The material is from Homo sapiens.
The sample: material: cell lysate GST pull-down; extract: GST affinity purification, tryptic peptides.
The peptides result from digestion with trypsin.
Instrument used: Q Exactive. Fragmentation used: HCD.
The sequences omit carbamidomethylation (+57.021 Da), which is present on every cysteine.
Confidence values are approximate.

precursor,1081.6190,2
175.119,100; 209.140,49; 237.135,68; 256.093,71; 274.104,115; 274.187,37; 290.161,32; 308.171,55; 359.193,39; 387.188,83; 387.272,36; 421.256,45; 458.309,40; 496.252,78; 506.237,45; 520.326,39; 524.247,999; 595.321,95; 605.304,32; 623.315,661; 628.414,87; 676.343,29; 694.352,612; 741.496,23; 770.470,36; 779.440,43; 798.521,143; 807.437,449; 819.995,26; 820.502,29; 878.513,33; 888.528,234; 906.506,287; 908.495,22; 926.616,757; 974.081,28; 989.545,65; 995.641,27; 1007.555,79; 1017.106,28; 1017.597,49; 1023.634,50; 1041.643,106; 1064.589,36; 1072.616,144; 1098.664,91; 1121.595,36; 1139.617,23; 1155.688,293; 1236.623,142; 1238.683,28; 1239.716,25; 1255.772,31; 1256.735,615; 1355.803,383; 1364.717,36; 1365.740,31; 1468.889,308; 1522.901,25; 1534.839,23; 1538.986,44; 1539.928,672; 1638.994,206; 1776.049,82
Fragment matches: no assignments
Putative peptide: no reliable match
Neutral mass: 2161.223 Da